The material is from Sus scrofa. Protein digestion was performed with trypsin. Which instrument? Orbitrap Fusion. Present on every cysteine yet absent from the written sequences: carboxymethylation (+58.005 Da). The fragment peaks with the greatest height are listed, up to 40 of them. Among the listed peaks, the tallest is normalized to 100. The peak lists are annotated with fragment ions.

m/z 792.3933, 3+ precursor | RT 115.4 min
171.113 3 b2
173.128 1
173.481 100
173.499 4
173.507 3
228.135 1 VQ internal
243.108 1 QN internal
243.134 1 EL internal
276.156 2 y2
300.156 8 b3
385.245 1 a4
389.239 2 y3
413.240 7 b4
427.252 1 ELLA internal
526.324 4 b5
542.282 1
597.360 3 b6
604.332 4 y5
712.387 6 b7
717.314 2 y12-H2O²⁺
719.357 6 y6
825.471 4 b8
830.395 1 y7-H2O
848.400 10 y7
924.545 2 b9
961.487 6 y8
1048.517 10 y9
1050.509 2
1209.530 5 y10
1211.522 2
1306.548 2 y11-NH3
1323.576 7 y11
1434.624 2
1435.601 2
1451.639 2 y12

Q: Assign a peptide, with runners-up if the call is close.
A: AVELLADIVQNCSLEDSQIEK (0.99)

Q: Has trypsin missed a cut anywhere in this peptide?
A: No missed cleavages.